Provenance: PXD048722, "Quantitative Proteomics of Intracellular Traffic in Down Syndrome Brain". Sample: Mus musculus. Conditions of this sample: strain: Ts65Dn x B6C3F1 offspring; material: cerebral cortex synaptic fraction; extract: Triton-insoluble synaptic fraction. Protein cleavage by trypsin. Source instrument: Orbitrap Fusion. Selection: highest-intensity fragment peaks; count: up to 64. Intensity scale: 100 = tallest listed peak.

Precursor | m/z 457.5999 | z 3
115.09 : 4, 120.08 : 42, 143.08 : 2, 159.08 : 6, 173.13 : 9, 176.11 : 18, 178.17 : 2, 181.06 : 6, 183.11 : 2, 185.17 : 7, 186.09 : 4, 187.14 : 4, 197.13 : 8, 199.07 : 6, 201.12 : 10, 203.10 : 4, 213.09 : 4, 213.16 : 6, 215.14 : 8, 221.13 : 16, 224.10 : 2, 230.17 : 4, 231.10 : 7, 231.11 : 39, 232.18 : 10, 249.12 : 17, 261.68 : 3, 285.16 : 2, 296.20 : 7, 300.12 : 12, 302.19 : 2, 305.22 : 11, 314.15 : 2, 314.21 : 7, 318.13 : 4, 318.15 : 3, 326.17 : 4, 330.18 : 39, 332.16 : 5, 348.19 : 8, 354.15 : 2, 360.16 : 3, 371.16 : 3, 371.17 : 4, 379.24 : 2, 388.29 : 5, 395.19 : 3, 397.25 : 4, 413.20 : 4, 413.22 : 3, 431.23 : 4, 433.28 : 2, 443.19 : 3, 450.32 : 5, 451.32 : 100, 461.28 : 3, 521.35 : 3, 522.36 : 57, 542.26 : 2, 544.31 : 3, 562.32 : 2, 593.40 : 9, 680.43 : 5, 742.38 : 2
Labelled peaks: int(AA-CO) (115.09) | imm F (120.08) | int(AA) (143.08) | int(SA) (159.08) | int(TV-CO) (173.13) | int(TV-H2O) (183.11) | int(VL-CO) (185.17) | int(LT-CO) (187.14) | int(LT-H2O) (197.13) | int(TV) (201.12) | int(TE-CO) (203.10) | int(TE-H2O) (213.09) | int(VL) (213.16) | int(LT) (215.14) | a2 (221.13) | int(TE) (231.10) | b2-H2O (231.11) | b2 (249.12) | y2++ (261.68) | int(TVL-H2O) (296.20) | int(TES-H2O) (300.12) | tag ion (305.22) | int(TVL) (314.21) | int(TES) (318.13) | b3-H2O (330.18) | b3 (348.19) | a4 (433.28) | y1 (451.32) | b4 (461.28) | y2 (522.36) | b5-H2O (544.31) | b5 (562.32) | y3 (593.40) | y4 (680.43)
Top candidate: FTVLTESAAK(+304.21) [99%]
Modifications: a TMTpro tag on K10
Formula: C56[13C]7H104N12[15N]2O19
Bond coverage: 8 of 9
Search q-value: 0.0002
Source protein: Neurofilament light polypeptide (Nefl, P08551)
Taxon: Mus musculus
Residues the ladder does not order: F1-T2